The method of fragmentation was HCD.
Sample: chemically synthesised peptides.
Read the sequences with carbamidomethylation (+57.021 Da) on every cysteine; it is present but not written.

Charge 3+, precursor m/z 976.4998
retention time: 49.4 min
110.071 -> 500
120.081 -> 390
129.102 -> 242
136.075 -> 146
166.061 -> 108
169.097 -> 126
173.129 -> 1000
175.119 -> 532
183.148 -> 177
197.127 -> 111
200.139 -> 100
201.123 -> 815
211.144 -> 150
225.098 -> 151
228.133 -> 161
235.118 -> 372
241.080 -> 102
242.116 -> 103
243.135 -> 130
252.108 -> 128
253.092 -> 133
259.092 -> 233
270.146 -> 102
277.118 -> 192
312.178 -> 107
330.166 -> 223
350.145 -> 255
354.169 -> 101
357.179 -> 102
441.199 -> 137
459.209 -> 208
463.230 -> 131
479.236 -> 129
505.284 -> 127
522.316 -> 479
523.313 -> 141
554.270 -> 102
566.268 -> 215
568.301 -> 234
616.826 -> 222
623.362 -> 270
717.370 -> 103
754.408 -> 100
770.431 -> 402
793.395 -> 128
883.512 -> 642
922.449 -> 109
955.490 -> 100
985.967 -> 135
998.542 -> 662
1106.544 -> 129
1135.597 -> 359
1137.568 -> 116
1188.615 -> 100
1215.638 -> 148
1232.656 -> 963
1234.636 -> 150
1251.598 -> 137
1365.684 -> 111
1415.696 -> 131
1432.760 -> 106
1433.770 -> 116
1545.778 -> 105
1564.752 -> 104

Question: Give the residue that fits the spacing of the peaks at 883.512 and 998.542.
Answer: The spacing comes out at 115.030. That corresponds to aspartate (D), residue mass 115.027.

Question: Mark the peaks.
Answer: 175.119: y1 | 312.178: y2 | 522.316: y4 | 623.362: y5 | 770.431: y6 | 883.512: y7 | 998.542: y8 | 1135.597: y9 | 568.301: y9 2+ | 1232.656: y10 | 616.826: y10 2+ | 1432.760: y12 | 201.123: b2 | 330.166: b3 | 459.209: b4 | 1251.598: b11 | 505.284: y4-NH3 | 1215.638: y10-NH3 | 441.199: b4-H2O | 1564.752: b14-H2O | 173.129: a2 | 183.148: LP-CO internal | 200.139: LN-CO internal | 211.144: LP internal | 225.098: SH internal | 228.133: LN internal | 235.118: PH internal | 241.080: EE-H2O internal | 243.135: LE internal | 252.108: HN internal | 253.092: HD internal | 259.092: EE internal | 350.145: PHD internal | 357.179: ELN internal | 463.230: LPHD internal | 479.236: HNNL internal | 110.071: H immonium | 120.081: F immonium | 1433.770: y12 M+1

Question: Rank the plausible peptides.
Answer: SLEELNLSHNNLMSLPHDLFTPLHR
Match probability: 99%
Not ruled out: -

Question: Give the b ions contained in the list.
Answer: b2, b3, b4 and b11.

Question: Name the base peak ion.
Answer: Ion: a2. m/z: 173.129. Corresponds to the first 2 residues (SL), charge 1+, minus CO.

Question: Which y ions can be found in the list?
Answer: y1, y2, y4, y5, y6, y7, y8, y9, y10 and y12.

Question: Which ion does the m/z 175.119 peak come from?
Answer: The ion at m/z 175.119 is y1, corresponding to the last residue (R), charge 1+.